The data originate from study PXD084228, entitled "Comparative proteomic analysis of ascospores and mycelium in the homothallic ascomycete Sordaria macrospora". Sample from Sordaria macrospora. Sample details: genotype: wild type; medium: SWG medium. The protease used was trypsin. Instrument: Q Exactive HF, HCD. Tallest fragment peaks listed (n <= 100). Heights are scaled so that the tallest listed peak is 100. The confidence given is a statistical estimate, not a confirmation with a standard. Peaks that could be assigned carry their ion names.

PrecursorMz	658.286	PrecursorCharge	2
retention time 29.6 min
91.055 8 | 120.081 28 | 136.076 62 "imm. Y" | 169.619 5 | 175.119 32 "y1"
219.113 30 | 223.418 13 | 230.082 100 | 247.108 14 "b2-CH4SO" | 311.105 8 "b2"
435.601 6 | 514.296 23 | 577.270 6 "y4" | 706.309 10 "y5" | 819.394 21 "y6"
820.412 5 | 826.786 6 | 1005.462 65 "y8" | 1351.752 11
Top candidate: YM[+15.9949]GEIETWDR
Conf.: 99%
Molecular formula: C57H82N14O20S; Theoretical neutral mass: 1314.5551 Da; Intensity explained: 48%; Bond coverage: 5 of 9; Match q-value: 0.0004; From protein: threonine--tRNA ligase (SMACR_03505, A0A8S8ZFC1); Taxon: Sordaria macrospora; Order not shown by the fragments: Y1-M2, G3-E4, T7-D9